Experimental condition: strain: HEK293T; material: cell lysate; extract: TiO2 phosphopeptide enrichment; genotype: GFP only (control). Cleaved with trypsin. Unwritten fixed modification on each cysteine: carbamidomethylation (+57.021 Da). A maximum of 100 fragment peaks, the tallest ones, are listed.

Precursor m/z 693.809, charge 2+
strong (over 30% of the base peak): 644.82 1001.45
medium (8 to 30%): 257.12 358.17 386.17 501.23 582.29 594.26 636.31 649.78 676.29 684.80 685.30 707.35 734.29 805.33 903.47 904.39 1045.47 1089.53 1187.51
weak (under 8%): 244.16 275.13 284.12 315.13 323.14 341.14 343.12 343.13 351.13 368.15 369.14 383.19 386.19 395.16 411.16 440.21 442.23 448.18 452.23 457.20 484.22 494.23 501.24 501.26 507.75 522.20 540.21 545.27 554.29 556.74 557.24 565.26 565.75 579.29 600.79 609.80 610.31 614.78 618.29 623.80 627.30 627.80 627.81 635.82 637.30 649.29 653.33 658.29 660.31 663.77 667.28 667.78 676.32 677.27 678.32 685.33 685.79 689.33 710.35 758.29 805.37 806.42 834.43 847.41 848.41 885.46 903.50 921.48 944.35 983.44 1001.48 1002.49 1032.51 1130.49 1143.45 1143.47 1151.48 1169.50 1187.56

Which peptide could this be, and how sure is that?
1. AQGEPVAGHES(ph)PK	99%

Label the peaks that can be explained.
257.12 (b3); 315.13 (QGE internal); 358.17 (a4); 368.15 (b4-H2O); 369.14 (b4-NH3); 383.19 (GEPV internal); 386.17 (b4); 411.16 (y3); 442.23 (y4-H3PO4); 452.23 (y9-H3PO4^2+); 501.23 (y9^2+); 522.20 (y4-H2O); 540.21 (y4); 545.27 (y11-H3PO4^2+); 554.29 (a6); 556.74 (y10-H2O^2+); 557.24 (y10-H2O^2+ 13C); 565.26 (b6-NH3); 565.75 (y10^2+); 579.29 (y5-H3PO4); 582.29 (b6); 594.26 (y11^2+); 636.31 (y6-H3PO4); 644.82 (parent-H3PO4^2+); 649.29 (y12-H2O^2+); 649.78 (y12-NH3^2+); 653.33 (b7); 658.29 (y12^2+); 677.27 (y5); 684.80 (parent-H2O^2+); 685.30 (parent-H2O^2+ 13C); 707.35 (y7-H3PO4); 710.35 (b8); 734.29 (y6); 805.33 (y7); 806.42 (y8-H3PO4); 847.41 (b9); 848.41 (b9 13C); 903.47 (y9-H3PO4); 904.39 (y8); 983.44 (y9-H2O); 1001.45 (y9); 1032.51 (y10-H3PO4); 1045.47 (b11-H3PO4); 1089.53 (y11-H3PO4); 1130.49 (y10); 1143.45 (b11); 1169.50 (y11-H2O); 1187.51 (y11)

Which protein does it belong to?
Protein transport protein Sec31A (SEC31A, O94979), residues 789 to 801.

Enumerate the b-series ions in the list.
b3, b4, b6, b7, b8, b9 and b11.

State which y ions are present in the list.
y3, y4, y5, y6, y7, y8, y9, y10, y11 and y12.

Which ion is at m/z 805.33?
m/z 805.33 is due to y7, that is, the last 7 residues (AGHESPK), charge 1+.